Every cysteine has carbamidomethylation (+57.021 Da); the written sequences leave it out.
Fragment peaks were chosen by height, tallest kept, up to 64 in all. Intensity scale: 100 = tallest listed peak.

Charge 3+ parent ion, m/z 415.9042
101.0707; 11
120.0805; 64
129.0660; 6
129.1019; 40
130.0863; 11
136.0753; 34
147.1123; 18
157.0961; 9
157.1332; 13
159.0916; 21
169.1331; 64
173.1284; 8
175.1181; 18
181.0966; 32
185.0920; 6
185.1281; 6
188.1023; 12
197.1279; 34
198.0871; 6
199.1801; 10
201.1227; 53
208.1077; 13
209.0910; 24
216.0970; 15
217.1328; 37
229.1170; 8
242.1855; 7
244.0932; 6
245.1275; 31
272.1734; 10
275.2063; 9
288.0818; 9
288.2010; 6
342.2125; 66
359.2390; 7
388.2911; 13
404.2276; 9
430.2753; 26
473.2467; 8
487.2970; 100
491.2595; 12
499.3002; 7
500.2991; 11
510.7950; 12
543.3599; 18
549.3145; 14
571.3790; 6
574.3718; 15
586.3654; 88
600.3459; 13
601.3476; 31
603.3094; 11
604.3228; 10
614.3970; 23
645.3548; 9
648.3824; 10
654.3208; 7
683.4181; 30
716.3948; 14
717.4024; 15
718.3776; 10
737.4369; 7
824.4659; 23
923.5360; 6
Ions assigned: {"y1 +K": 147.1123, "y2 +K": 275.2063, "y3 +L": 388.2911, "y4 +W": 574.3718, "y5 +Y": 737.4369, "y6 +S": 824.4659, "y7 +V": 923.5360, "y8²⁺ +P": 510.7950, "y1-H2O": 129.1019, "y1-NH3": 130.0863, "b2-H2O": 208.1077, "b2-NH3": 209.0910, "b4-H2O": 404.2276, "b5-H2O": 491.2595, "b6-H2O": 654.3208, "a1": 101.0707, "imm Y": 136.0753, "imm W": 159.0916}
Proposed sequence: QPPVSYWLKK 99%
Modified residues: none | Formula: C61H92N14O14 | Calculated monoisotopic mass: 1244.6917 Da | Mass error: -0.8 ppm | Cleavages seen: 8 of 9 | Residues whose order the peaks leave open: Q1-P2
Looks chimeric with: FPVGAAIR (2+, m/z 415.75): y1 175.1181, b2 245.1275, y2 288.2010, y3 359.2390, y4 430.2753, y5 487.2970, y6 586.3654, y7 683.4181

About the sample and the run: Proteolysis: trypsin. Spectra from Orbitrap Exploris 480, fragmentation method HCD.